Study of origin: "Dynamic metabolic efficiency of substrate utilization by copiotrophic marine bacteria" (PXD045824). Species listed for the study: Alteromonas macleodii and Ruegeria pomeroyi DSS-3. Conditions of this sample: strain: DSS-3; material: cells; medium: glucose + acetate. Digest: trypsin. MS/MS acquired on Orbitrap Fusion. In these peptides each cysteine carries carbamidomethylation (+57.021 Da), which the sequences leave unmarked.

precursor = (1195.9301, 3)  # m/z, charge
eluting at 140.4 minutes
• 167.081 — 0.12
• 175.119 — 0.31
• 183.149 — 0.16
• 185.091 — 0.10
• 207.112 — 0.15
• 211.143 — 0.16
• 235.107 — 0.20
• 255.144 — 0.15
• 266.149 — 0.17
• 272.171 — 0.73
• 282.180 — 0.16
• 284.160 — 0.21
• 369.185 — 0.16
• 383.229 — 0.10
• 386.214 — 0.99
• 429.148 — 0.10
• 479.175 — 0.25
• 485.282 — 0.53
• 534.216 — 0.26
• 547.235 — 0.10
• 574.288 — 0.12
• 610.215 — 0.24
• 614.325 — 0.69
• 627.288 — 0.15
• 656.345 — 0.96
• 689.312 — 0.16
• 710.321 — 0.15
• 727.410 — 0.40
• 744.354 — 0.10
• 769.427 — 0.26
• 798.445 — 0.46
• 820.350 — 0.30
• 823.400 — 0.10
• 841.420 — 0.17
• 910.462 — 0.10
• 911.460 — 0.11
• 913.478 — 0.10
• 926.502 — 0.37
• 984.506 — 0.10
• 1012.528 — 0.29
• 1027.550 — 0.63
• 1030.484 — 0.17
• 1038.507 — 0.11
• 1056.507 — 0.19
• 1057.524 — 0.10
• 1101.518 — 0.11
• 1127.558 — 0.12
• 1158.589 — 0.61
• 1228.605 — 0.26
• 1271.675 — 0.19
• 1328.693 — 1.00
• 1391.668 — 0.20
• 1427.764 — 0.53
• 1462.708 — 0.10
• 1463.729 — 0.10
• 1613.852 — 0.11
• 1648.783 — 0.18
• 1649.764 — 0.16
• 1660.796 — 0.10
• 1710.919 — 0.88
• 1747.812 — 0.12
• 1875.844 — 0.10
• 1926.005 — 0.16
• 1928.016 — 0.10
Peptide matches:
1) AYEDMPLPIACGQTISQPSVVGLMTQALEVNPR - 99%
Modified residues: only the fixed ones; Cleavages seen: 23 of 32; Protein's organism: Ruegeria pomeroyi; Precursor neutral mass: 3584.768 Da; Order taken from the database: A1-Y2, E3-D4, P6-L7, P8-I9, C11-I15, S19-V20
Peak assignments: 167.08 internal PS-H2O, 175.12 y1, 183.15 internal PL-CO, 185.09 internal PS, 207.11 a2, 211.14 internal PL, 235.11 b2, 255.14 y2-NH3, 266.15 internal PSV-H2O, 272.17 y2, 282.18 internal PIA, 284.16 internal PSV, 369.19 y3-NH3, 383.23 internal PSVV, 386.21 y3, 479.18 b4, 485.28 y4, 610.22 b5, 614.33 y5, 627.29 internal PIACGQ, 727.41 y6, 798.45 y7, 820.35 b7, 926.50 y8, 1027.55 y9, 1030.48 b9, 1101.52 b10, 1158.59 y10, 1271.68 y11, 1328.69 y12, 1427.76 y13, 1613.85 y15, 1710.92 y16, 1747.81 b16, 1875.84 b17, 1926.01 y18
Another precursor seems to contribute: GGQQEVLQAAIDKGDITIVGEAYTDGWLPANAQR (3+, m/z 1195.60): 656.35 y6, 769.43 y7, 911.46 b9, 1012.53 y9, 1127.56 y10, 1228.61 y11, 1391.67 y12, 1462.71 y13